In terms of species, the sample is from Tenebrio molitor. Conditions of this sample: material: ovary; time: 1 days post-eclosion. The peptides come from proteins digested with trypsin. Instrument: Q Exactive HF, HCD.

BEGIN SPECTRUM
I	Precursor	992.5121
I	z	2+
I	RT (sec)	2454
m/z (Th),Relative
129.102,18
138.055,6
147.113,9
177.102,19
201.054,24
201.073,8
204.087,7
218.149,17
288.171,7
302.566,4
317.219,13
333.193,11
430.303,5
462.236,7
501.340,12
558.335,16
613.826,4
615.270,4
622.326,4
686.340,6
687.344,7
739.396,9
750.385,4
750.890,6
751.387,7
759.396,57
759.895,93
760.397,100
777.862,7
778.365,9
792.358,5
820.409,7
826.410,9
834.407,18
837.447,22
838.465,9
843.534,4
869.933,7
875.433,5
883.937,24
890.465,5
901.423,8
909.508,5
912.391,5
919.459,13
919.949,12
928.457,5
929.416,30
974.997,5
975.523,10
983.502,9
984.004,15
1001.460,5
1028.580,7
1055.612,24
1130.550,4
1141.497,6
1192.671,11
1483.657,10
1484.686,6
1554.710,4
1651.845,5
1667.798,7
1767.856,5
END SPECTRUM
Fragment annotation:
y1 +K 147.113
y2 +A 218.149
y3 +V 317.219
y4 +L 430.303
y5 +A 501.340
y8 +KVD 843.534
y10 +PD 1055.612
y11 +H 1192.671
y15 1651.845
y15++ 826.410
y16++ +K 890.465
b2 +[+57.0215]-FK 333.193
b3 +E 462.236
b6 +NSE 792.358
b7 +H 929.416
b9 +PD 1141.497
b13 1554.710
b13++ 777.862
b14 +L 1667.798
b14++ 834.407
b15++ +V 883.937
b16++ +A 919.459
y1-H2O 129.102
b7-NH3 912.391
b15-NH3++ 875.433
a1 177.102
a7 901.423
p-H2O++ 983.502
p-NH3++ 984.004
b13++ M+1 778.365
Likeliest peptide: [+57.0215]-FKENSEHPDKVDALVAK
Chance of being right: 80%
Precursor neutral mass: 1983.010 Da